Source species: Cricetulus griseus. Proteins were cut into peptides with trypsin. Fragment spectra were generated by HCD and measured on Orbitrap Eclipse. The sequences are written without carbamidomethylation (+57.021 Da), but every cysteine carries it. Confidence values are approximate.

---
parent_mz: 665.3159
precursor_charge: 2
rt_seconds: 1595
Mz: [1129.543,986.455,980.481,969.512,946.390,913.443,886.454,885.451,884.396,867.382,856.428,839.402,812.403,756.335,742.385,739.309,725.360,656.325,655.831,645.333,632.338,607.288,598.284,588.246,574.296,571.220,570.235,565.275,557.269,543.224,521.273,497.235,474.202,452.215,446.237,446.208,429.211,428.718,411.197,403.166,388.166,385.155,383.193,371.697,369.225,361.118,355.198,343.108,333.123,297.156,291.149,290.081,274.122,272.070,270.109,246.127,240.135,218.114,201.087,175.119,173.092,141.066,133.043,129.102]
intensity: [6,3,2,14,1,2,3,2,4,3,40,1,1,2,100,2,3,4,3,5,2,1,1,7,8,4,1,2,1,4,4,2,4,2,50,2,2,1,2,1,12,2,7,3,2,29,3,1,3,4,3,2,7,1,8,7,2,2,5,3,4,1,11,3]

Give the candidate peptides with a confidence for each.
AECLNPAQPSSR
Confidence in the match: 99%

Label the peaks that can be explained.
imm. C(cam) 133.043
a2 173.092
y1 175.119
b2 201.087
int CL-CO 246.127
int EC-H2O 272.070
int CL 274.122
int EC 290.081
int PAQ 297.156
a3 333.123
b3-H2O 343.108
b3 361.118
y7^2 371.697
int ECL-H2O 385.155
int CLN 388.166
int ECL 403.166
int NPAQ 411.197
y8^2 428.718
y4-NH3 429.211
a4 446.208
y4 446.237
b4 474.202
y5-NH3 557.269
y10^2 565.275
b5-H2O 570.235
b5-NH3 571.220
y5 574.296
b5 588.246
y6 645.333
y7-NH3 725.360
b7-NH3 739.309
y7 742.385
b7 756.335
y8-NH3 839.402
y8 856.428
b8 884.396
y9 969.512
y10 1129.543

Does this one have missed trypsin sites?
Zero.

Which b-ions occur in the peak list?
b2, b3, b4, b5, b7 and b8.

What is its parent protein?
Nidogen-1 (LOC100766031, A0A8C2LYQ4), residues 1132 to 1143.

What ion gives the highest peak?
The identity of the m/z 742.385 peak is y7: the last 7 residues (PAQPSSR), charge 1+.